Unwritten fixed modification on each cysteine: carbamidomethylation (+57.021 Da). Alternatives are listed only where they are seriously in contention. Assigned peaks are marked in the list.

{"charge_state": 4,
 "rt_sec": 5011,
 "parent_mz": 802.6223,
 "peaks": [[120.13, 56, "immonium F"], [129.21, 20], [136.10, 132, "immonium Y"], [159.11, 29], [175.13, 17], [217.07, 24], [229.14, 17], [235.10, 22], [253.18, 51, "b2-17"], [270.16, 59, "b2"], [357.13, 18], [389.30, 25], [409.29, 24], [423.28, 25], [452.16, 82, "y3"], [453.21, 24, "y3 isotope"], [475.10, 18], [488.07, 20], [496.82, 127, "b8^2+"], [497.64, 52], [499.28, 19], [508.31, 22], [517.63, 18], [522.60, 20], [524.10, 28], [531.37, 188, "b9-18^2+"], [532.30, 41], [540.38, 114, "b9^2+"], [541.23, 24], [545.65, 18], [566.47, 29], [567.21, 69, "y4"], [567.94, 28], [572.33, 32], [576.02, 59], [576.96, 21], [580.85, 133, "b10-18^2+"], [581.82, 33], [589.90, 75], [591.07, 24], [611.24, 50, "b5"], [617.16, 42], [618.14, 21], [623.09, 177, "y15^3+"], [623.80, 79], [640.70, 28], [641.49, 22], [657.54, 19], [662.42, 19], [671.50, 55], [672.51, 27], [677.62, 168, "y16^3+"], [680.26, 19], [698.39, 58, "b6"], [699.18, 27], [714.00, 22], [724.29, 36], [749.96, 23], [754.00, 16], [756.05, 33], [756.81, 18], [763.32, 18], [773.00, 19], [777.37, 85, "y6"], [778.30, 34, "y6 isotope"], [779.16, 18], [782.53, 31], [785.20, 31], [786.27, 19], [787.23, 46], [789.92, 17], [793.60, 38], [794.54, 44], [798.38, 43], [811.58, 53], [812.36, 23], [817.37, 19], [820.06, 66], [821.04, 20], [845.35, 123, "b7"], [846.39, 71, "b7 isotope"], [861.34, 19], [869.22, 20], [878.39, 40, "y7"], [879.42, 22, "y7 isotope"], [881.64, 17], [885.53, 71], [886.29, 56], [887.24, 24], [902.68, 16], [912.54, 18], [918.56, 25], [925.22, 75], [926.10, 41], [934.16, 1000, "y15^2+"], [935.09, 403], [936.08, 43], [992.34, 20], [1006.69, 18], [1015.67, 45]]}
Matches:
1) LRPEDSFM[Oxidation]SVYPMQTEHHQTPLDYNR - near certain, 99%
Formula: C139H207N39O45S2
Monoisotopic mass: 3206.4550 Da
Explained intensity: 51%
Backbone bonds with an ion: 12 of 25
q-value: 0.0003

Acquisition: Digestion of the proteins employed trypsin. Fragmentation by HCD. MS2 resolution: low (0.5 m/z tolerance).